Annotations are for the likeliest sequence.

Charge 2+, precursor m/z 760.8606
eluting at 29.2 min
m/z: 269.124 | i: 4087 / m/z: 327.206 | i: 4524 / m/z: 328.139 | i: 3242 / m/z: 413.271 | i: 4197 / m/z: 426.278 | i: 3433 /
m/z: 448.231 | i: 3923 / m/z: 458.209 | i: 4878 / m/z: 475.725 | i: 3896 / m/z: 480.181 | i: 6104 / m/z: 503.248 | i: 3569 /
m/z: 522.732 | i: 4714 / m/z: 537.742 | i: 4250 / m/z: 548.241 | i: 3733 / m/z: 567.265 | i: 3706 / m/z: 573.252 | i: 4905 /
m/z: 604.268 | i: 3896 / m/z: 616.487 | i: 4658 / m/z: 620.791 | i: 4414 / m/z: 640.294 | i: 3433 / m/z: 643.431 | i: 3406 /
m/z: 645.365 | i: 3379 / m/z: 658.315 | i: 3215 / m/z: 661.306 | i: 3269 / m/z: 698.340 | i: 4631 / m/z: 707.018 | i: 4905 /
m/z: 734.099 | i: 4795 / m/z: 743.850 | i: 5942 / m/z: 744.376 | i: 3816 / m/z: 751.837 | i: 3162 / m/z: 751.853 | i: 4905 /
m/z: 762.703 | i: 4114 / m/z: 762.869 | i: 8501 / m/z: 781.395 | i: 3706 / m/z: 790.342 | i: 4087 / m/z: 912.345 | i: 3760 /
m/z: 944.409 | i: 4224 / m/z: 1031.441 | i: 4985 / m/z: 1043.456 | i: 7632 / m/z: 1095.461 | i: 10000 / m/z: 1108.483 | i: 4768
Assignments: y4+ 548.24 | y8+ 790.34 | y11+ +SSM 1095.46 | b3+ +LVN 327.21 | b4+ +V 426.28 | prec-H2O++ 751.85
Candidate: LVNVSSMGGGAPM[Oxidation]ER
Posterior probability: 80%
Runners-up: LVNVSSM[Oxidation]GGGAPMER, probability 10%
The fragments leave the site open.
Protein: 17-beta-hydroxysteroid dehydrogenase type 2 (HSD17B2, P37059)

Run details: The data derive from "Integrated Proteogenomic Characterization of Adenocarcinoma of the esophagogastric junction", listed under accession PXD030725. The material is from Homo sapiens. Sample conditions: material: esophagogastric junction tissue. Enzymatic digestion was performed using trypsin. Mass spectrometer used: autoflex.